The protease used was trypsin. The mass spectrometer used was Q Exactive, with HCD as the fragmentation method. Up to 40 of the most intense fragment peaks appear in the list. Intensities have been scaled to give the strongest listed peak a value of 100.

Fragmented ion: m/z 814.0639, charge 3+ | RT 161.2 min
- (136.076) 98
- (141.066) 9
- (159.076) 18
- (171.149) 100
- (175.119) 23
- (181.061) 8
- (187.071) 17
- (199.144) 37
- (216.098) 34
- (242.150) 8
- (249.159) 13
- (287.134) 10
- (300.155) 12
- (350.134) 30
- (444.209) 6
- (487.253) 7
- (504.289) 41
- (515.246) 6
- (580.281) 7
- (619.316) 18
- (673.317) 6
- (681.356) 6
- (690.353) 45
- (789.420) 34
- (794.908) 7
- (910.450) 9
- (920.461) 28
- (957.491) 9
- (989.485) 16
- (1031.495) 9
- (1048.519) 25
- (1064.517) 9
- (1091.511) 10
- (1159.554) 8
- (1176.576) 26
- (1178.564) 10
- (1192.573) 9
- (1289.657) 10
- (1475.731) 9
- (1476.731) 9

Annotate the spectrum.
| m/z | ion |
|---|---|
| 175.119 | y1+ +R |
| 504.289 | y4+ +SNK |
| 619.316 | y5+ +D |
| 690.353 | y6+ +A |
| 789.420 | y7+ +V |
| 1064.517 | y9+ +QM(ox) |
| 1192.573 | y10+ +Q |
| 910.450 | y16++ |
| 989.485 | y18++ +SA |
| 187.071 | b2+ +GE |
| 350.134 | b3+ +Y |
| 957.491 | y18-CH4SO++ |
| 159.076 | a2+ |
| 216.098 | internal-SQ |
| 242.150 | internal-QL |
| 287.134 | internal-ASQ |
| 300.155 | internal-LDA |
| 444.209 | internal-SQLD |
| 136.076 | immonium Y |

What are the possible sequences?
GEYLSASQLDALQQM(ox)VADSNKR
Reliability: 0.99

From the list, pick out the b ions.
b2 and b3.